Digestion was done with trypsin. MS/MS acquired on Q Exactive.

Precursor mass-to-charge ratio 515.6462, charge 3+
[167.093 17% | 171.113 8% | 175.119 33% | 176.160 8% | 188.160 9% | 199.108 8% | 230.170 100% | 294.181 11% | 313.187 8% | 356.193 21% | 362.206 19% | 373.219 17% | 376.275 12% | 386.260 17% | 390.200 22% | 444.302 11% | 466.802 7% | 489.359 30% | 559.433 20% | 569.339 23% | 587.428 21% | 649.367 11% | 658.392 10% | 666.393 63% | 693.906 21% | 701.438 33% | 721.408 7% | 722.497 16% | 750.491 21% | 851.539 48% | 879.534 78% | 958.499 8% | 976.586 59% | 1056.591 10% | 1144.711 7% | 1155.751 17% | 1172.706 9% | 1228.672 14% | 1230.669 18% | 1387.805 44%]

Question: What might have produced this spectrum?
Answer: (+229.16)-K(+229.16)YEPPVPTR
How sure: confident

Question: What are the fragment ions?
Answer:
171.113,internal PT-CO
175.119,y1
199.108,internal PT
230.170,tag ion
294.181,internal PPV
356.193,y3-NH3
373.219,y3
559.433,a1
569.339,y5
587.428,b1
649.367,y6-NH3
666.393,y6
722.497,a2
750.491,b2
851.539,a3
879.534,b3
958.499,y8
976.586,b4
1144.711,a6
1172.706,b6